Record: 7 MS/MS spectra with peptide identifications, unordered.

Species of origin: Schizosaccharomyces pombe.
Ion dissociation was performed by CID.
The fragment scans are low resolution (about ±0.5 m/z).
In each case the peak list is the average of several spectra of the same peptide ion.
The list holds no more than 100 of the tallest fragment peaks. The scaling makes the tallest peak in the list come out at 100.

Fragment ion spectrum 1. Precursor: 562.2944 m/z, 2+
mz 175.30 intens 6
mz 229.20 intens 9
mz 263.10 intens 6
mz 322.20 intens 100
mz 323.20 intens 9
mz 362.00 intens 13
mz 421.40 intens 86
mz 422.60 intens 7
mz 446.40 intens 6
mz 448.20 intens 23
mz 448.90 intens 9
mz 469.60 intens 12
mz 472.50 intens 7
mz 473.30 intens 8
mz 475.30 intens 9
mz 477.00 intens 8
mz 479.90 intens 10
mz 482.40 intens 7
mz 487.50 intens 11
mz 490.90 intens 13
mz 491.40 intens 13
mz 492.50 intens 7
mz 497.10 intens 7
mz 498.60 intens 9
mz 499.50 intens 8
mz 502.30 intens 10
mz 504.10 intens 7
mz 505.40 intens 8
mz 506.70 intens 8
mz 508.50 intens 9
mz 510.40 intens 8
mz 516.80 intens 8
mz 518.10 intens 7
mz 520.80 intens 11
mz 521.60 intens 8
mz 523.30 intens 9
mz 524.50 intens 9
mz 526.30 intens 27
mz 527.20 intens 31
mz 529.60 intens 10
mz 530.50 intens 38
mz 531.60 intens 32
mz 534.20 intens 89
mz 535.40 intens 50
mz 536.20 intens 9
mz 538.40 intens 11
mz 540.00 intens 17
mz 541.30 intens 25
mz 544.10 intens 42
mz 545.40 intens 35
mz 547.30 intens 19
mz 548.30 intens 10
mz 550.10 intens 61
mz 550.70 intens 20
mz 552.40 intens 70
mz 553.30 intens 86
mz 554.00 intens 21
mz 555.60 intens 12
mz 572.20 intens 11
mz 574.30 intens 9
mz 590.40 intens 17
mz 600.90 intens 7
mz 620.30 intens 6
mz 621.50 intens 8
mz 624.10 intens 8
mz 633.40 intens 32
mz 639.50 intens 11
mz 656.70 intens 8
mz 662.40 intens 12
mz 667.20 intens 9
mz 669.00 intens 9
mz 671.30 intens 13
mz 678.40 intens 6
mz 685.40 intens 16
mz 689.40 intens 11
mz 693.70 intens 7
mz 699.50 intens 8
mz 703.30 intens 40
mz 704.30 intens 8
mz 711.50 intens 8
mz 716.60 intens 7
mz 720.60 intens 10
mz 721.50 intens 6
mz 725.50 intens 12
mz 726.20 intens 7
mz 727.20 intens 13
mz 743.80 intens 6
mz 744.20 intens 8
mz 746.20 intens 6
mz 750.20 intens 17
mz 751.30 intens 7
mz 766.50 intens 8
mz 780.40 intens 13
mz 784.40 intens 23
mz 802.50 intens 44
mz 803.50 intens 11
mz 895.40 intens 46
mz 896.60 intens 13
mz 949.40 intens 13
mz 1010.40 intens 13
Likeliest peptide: LDDM(+15.99)VLVFR (99%)
Mods: oxidation on M4
Calculated monoisotopic mass: 1122.5743 Da
Matched intensity: 40%
Bonds covered: 8 of 8
What each peak is: 175.30 = y1, 229.20 = b2, 322.20 = y2, 421.40 = y3, 448.20 = y7^2, 473.30 = b4-H2O, 534.20 = y4, 553.30 = prec-H2O^2, 572.20 = b5-H2O, 590.40 = b5, 633.40 = y5, 685.40 = b6-H2O, 703.30 = b6, 704.30 = b6 13C, 780.40 = y6, 784.40 = b7-H2O, 802.50 = b7, 803.50 = b7 13C, 895.40 = y7, 896.60 = y7 13C, 949.40 = b8, 1010.40 = y8

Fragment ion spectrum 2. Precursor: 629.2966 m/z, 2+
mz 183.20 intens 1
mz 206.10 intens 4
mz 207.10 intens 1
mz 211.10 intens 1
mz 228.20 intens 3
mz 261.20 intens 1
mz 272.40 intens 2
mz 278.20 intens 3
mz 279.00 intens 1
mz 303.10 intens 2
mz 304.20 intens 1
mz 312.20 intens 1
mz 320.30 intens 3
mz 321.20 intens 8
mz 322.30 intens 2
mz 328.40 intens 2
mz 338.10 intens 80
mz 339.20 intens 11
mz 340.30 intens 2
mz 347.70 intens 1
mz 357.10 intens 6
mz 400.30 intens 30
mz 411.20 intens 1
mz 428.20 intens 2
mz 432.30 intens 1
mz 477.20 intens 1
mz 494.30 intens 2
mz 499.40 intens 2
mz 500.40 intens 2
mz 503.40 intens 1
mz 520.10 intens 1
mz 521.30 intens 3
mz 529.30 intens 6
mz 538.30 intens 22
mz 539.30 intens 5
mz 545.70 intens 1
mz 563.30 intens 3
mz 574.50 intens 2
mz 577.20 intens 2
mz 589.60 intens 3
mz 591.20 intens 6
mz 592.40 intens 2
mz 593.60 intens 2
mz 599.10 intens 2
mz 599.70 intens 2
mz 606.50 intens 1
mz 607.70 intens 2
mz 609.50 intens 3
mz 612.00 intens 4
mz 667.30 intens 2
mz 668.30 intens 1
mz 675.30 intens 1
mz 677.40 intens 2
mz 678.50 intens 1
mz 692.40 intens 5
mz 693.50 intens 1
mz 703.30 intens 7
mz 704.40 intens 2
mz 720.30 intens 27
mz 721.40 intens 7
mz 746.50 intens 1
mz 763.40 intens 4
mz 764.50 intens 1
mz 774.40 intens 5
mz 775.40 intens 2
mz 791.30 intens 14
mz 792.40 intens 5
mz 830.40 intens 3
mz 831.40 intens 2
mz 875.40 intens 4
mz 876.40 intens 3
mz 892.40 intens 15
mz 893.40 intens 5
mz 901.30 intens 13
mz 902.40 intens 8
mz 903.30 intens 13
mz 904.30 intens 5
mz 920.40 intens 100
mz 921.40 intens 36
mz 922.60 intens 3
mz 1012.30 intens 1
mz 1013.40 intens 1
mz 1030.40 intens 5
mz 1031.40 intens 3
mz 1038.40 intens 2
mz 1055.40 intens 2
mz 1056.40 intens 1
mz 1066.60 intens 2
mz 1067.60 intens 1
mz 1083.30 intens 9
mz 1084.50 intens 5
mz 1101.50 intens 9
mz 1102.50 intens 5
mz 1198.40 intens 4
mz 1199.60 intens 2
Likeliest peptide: RAEAYEAEYR (99%)
Mods: none
Calculated monoisotopic mass: 1256.5786 Da
Matched intensity: 74%
Bonds covered: 9 of 9
What each peak is: 228.20 = b2, 321.20 = y2-NH3, 338.10 = y2, 357.10 = b3, 428.20 = b4, 538.30 = y4, 539.30 = y4 13C, 563.30 = a5, 591.20 = b5, 703.30 = b6-NH3, 704.40 = b6-NH3 13C, 720.30 = b6, 721.40 = b6 13C, 763.40 = a7, 774.40 = b7-NH3, 775.40 = b7-NH3 13C, 791.30 = b7, 792.40 = b7 13C, 830.40 = y6, 831.40 = y6 13C, 892.40 = a8, 901.30 = y7, 902.40 = y7 13C, 903.30 = b8-NH3, 904.30 = b8-NH3 13C, 920.40 = b8, 921.40 = b8 13C, 1030.40 = y8, 1031.40 = y8 13C, 1055.40 = a9, 1083.30 = b9, 1084.50 = b9 13C, 1101.50 = y9, 1102.50 = y9 13C

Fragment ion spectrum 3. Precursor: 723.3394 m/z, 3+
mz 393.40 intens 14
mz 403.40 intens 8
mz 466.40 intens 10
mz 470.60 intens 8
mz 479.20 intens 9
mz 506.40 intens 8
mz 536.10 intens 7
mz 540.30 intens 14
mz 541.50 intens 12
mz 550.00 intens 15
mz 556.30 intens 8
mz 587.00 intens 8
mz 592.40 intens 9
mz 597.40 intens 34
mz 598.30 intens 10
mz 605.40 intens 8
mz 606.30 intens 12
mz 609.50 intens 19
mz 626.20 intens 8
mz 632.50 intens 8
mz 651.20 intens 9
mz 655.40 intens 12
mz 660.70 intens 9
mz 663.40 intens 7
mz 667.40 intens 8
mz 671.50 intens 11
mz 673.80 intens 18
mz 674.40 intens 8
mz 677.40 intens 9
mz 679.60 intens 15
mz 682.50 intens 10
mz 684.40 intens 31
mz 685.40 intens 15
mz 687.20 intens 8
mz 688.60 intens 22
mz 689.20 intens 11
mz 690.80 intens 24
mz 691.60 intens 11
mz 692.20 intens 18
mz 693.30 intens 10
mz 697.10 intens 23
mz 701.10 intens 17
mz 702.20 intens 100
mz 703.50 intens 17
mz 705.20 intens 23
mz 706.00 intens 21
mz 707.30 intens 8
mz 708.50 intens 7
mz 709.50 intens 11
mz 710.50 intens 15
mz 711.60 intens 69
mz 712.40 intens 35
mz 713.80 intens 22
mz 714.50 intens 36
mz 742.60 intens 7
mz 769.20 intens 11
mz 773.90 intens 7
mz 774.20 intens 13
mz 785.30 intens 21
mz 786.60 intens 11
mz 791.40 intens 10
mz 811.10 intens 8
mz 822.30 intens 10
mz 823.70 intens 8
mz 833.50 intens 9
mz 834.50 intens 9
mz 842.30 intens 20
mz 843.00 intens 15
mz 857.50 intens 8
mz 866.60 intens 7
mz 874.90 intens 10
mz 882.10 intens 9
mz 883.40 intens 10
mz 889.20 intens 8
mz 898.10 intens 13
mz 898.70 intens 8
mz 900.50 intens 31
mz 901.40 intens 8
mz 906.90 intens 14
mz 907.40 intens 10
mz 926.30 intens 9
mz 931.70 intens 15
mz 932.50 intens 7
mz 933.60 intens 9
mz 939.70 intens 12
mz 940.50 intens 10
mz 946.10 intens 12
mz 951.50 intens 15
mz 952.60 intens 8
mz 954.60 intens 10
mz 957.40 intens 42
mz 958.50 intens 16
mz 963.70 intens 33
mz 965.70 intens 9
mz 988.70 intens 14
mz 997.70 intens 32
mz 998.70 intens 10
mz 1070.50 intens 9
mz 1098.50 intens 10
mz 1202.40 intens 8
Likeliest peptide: NQLEHSLEM(+15.99)LGDTSGHLDR (99%)
Mods: oxidation on M9
Calculated monoisotopic mass: 2166.9964 Da
Matched intensity: 30%
Bonds covered: 12 of 18
What each peak is: 479.20 = y9^2, 536.10 = y10^2, 540.30 = y4, 550.00 = b9^2, 597.40 = y5, 598.30 = y5 13C, 605.40 = b5-NH3, 606.30 = b10^2, 609.50 = y11^2, 667.40 = y6-NH3, 673.80 = y12^2, 684.40 = y6, 685.40 = y6 13C, 774.20 = y14^2, 786.60 = b14^2, 883.40 = b16^2 or y8-NH3, 900.50 = y8, 901.40 = y8 13C, 906.90 = y16^2, 951.50 = b8, 952.60 = b8 13C, 957.40 = y9, 958.50 = y9 13C, 963.70 = y17^2, 997.70 = b18^2, 1070.50 = y10, 1098.50 = b9

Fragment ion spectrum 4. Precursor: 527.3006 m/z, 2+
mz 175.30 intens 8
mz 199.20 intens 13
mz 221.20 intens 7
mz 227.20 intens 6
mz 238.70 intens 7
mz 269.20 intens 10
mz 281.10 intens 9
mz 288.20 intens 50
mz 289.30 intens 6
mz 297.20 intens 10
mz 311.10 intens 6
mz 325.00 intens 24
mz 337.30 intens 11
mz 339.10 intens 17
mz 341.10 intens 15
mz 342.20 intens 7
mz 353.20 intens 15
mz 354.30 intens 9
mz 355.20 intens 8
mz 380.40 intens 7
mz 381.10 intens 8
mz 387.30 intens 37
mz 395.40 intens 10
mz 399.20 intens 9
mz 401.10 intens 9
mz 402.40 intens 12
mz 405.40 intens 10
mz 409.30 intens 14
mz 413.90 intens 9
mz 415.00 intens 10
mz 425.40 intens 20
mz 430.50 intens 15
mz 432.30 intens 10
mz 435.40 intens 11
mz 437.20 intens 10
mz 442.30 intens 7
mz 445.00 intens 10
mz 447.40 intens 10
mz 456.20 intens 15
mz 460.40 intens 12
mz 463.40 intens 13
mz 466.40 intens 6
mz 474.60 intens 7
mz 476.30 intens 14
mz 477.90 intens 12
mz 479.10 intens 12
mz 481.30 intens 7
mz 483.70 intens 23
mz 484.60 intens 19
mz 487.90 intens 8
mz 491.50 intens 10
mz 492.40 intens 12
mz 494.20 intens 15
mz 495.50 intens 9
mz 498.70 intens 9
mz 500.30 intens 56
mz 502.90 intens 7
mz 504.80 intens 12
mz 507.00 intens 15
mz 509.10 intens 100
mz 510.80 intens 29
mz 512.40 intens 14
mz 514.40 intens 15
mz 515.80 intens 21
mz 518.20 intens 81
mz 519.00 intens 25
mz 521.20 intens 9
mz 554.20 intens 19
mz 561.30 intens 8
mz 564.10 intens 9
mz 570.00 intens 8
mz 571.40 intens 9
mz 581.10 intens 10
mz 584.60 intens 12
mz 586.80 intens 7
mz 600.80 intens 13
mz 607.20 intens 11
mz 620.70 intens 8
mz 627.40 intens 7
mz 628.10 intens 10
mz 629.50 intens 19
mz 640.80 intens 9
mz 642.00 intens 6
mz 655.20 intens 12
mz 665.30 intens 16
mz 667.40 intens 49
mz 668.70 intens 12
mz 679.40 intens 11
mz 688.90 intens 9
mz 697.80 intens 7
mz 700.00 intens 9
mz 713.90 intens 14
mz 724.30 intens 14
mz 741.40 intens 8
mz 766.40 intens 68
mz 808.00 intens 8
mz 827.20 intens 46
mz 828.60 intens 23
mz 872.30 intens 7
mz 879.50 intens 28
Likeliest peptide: Q(-17.03)EIAELVIR (95%)
Mods: cyclisation to pyroglutamate on Q1
Calculated monoisotopic mass: 1052.5866 Da
Matched intensity: 27%
Bonds covered: 5 of 8
What each peak is: 175.30 = y1, 288.20 = y2, 337.30 = b3-NH3, 387.30 = y3, 500.30 = y4, 518.20 = prec-H2O^2, 554.20 = b5, 629.50 = y5, 667.40 = b6, 766.40 = b7, 879.50 = b8

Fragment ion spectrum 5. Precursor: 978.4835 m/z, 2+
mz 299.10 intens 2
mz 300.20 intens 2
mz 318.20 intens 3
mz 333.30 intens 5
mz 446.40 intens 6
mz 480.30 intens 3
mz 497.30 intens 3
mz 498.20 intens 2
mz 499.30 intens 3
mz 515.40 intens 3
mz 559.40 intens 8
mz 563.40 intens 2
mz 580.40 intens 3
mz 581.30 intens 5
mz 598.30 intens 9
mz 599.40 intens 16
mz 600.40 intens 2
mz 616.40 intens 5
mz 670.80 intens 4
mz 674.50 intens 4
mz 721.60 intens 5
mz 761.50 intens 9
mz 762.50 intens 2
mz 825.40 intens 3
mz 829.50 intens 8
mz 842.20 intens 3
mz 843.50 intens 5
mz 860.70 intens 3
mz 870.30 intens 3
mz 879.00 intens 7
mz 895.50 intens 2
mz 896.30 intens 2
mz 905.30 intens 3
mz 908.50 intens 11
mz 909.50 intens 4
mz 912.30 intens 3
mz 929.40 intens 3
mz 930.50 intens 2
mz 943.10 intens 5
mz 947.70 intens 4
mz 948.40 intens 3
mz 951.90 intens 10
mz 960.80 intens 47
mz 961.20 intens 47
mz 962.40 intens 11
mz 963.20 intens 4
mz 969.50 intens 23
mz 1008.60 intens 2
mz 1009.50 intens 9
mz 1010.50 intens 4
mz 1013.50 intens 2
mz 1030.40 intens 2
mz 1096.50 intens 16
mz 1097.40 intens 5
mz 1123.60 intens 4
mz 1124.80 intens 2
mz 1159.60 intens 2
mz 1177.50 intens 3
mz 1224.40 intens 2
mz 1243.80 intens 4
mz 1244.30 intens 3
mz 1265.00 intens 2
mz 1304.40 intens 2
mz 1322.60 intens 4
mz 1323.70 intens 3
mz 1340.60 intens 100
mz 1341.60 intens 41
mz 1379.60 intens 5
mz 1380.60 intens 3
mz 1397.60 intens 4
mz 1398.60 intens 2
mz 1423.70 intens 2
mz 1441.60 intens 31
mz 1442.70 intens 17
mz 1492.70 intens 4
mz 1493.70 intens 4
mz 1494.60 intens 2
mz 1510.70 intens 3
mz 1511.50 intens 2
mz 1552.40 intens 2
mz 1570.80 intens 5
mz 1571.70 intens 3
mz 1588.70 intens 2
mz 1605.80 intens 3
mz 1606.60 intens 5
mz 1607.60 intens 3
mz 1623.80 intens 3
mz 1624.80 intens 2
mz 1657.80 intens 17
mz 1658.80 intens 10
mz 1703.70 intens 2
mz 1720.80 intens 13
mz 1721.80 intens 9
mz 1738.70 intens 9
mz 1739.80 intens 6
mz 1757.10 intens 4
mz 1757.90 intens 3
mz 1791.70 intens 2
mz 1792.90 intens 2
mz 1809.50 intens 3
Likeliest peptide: QAVSETPFSTFSDILDAK (99%)
Mods: none
Calculated monoisotopic mass: 1954.9524 Da
Matched intensity: 65%
Bonds covered: 15 of 17
What each peak is: 299.10 = b3, 333.30 = y3, 446.40 = y4, 497.30 = b5-H2O, 515.40 = b5, 559.40 = y5, 598.30 = b6-H2O, 599.40 = b6-NH3, 600.40 = b6-NH3 13C, 616.40 = b6, 670.80 = y12^2, 674.50 = y6, 761.50 = y7, 762.50 = y7 13C, 829.50 = y15^2, 843.50 = b8-NH3, 879.00 = y16^2, 908.50 = y8, 909.50 = y8 13C, 929.40 = b9-H2O, 969.50 = prec-H2O^2, 1009.50 = y9, 1010.50 = y9 13C, 1030.40 = b10-H2O, 1096.50 = y10, 1097.40 = y10 13C, 1177.50 = b11-H2O, 1243.80 = y11, 1322.60 = y12-H2O, 1340.60 = y12, 1341.60 = y12 13C, 1379.60 = b13-H2O, 1397.60 = b13, 1398.60 = b13 13C, 1423.70 = y13-H2O, 1441.60 = y13, 1442.70 = y13 13C, 1492.70 = b14-H2O, 1493.70 = b14-NH3, 1494.60 = b14-NH3 13C, 1510.70 = b14, 1511.50 = b14 13C, 1570.80 = y14, 1571.70 = y14 13C, 1605.80 = b15-H2O, 1623.80 = b15, 1624.80 = b15 13C, 1657.80 = y15, 1658.80 = y15 13C, 1720.80 = b16-H2O, 1738.70 = b16, 1791.70 = b17-H2O

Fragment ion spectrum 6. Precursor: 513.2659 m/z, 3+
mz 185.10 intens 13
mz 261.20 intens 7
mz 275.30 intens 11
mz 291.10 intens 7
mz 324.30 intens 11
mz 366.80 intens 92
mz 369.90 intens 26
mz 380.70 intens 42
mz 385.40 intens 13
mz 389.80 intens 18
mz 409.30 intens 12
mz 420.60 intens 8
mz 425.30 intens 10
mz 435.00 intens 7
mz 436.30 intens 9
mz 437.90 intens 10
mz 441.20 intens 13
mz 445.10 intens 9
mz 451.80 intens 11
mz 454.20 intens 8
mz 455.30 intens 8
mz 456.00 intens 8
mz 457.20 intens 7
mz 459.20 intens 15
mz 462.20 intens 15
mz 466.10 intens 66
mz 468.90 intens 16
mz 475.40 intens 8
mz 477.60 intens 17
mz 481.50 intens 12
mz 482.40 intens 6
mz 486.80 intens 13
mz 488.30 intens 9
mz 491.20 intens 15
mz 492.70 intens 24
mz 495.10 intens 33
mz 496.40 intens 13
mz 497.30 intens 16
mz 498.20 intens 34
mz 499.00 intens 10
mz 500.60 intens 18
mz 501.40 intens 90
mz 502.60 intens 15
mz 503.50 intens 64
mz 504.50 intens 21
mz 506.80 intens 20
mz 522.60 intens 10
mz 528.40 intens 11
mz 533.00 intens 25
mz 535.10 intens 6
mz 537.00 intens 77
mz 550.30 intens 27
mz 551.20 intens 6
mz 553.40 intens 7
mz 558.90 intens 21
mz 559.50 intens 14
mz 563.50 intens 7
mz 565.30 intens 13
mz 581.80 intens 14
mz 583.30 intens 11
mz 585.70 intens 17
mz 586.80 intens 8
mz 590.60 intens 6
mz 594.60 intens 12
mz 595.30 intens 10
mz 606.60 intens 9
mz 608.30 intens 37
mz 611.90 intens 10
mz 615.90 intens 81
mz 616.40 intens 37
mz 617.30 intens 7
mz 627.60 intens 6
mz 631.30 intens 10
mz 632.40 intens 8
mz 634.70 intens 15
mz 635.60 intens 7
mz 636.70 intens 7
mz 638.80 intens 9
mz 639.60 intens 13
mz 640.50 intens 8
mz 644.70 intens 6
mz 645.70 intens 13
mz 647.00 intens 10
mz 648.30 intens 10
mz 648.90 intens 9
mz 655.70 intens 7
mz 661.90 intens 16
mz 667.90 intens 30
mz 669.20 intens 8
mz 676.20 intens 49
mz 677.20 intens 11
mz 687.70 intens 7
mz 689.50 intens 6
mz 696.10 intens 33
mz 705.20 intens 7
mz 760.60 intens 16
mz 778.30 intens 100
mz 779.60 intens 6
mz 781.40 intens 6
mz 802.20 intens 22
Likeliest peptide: KFC(+57.02)NPIGLAAGFDK (99%)
Mods: carbamidomethylation on C3
Calculated monoisotopic mass: 1536.7759 Da
Matched intensity: 29%
Bonds covered: 10 of 13
What each peak is: 324.30 = b5^2, 389.80 = y8^2, 409.30 = b7^2 or y3, 466.10 = y4, 495.10 = y10^2, 501.40 = b9^2, 537.00 = y5 or b10^2, 550.30 = b4, 551.20 = b4 13C, 565.30 = b11^2, 608.30 = y6, 638.80 = b12^2, 696.10 = b13^2, 705.20 = y13^2, 778.30 = y8

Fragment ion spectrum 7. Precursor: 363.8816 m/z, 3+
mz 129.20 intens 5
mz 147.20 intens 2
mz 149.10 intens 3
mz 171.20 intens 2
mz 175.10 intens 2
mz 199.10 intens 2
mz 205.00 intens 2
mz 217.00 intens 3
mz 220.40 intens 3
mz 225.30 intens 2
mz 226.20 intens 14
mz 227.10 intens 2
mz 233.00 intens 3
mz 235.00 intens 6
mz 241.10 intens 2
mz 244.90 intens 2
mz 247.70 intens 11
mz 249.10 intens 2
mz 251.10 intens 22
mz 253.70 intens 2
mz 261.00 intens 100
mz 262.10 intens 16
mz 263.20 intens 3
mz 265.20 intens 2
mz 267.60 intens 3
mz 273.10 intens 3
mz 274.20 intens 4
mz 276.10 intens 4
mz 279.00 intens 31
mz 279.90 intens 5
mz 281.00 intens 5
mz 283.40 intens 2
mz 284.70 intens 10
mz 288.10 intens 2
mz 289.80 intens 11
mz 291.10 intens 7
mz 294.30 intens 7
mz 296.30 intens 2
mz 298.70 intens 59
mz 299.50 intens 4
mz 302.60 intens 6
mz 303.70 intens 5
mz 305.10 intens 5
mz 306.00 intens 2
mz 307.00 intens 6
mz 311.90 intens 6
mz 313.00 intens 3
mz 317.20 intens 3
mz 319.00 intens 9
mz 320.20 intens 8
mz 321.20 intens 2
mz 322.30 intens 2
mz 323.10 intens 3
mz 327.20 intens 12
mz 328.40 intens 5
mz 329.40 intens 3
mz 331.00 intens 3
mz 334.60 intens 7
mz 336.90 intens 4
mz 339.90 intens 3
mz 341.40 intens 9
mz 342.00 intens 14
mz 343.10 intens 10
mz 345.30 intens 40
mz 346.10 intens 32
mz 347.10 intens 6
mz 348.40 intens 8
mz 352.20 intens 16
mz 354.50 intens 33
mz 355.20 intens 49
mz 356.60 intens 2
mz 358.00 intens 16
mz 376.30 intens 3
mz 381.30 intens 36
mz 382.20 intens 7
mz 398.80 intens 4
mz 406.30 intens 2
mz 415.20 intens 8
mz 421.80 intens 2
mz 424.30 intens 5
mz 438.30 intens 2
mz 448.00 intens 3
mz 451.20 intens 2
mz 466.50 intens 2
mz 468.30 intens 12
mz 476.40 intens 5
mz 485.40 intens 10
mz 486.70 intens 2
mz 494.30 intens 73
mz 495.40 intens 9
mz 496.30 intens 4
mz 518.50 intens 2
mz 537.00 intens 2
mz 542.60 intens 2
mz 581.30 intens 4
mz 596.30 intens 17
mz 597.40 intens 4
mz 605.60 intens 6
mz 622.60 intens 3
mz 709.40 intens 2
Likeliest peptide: KPELQLSFK (98%)
Mods: none
Calculated monoisotopic mass: 1088.6230 Da
Matched intensity: 36%
Bonds covered: 4 of 8
What each peak is: 226.20 = b2, 247.70 = y4^2, 289.80 = b5-H2O^2, 298.70 = b5^2, 327.20 = a3, 355.20 = b3 or b6^2, 358.00 = prec-H2O^3, 381.30 = y3, 382.20 = y3 13C, 468.30 = b4, 494.30 = y4, 495.40 = y4 13C, 596.30 = b5, 597.40 = b5 13C, 709.40 = b6